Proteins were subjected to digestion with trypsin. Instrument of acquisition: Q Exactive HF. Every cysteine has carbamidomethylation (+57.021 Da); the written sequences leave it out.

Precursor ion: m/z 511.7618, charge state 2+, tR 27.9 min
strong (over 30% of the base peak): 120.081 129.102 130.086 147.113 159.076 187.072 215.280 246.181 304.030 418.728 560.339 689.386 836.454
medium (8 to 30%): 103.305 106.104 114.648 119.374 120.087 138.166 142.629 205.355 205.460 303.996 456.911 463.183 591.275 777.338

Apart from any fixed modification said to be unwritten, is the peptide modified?
No, nothing to report.

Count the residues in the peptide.
Number of residues: 9.

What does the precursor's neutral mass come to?
The calculation (m/z − 1.00728) × 2 returns 1021.509 Da.

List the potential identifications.
DAFEKGEVK
Confidence: 99%

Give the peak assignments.
147.113	y1
246.181	y2
560.339	y5
689.386	y6
836.454	y7
418.728	y7^2
187.072	b2
463.183	b4
591.275	b5
777.338	b7
129.102	y1-18
130.086	y1-17
159.076	a2
120.081	immonium F

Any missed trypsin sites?
1 skipped, after K5.

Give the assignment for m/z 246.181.
The ion observed at m/z 246.181 is y2. It represents the last 2 residues (VK), charge 1+.